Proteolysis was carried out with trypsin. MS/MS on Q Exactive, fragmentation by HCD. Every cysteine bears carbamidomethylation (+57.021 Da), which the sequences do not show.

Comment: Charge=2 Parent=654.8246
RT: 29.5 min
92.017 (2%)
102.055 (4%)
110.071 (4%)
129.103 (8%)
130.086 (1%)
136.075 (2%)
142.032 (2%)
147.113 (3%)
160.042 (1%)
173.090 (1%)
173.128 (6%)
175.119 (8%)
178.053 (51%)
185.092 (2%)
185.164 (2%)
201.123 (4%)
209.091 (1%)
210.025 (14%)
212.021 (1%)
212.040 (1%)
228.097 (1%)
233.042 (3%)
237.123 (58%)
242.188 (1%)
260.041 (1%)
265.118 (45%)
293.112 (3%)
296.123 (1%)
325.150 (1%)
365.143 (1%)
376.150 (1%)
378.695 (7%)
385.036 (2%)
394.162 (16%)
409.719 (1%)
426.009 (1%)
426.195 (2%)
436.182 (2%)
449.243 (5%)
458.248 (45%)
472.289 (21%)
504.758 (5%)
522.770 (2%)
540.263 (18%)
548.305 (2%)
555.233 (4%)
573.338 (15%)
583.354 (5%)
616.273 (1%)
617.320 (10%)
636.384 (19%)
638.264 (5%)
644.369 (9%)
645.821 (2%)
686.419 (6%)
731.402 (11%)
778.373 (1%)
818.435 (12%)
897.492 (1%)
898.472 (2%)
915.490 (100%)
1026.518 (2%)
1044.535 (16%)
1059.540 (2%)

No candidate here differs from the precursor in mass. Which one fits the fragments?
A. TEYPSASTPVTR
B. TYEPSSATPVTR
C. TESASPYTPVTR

Final answer: B, TYEPSSATPVTR. The b and y ion matches total 9 for A, 13 for B and 3 for C.

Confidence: secure, 99%
Ion assignments: imm E = 102.055, imm Y = 136.075, internal AT = 173.090, internal VT-CO = 173.128, y1 = 175.119, internal PS = 185.092, internal VT = 201.123, a2 = 237.123, b2 = 265.118, internal YE = 293.112, b3-H2O = 376.150, b3 = 394.162, y8^2 = 409.719, y9-H2O^2 = 449.243, y9^2 = 458.248, y4 = 472.289, y10^2 = 522.770, y5 = 573.338, y6 = 644.369, precursor-H2O^2 = 645.821, y7 = 731.402, y8 = 818.435, y9-NH3 = 898.472, y9 = 915.490, y10-H2O = 1026.518, y10 = 1044.535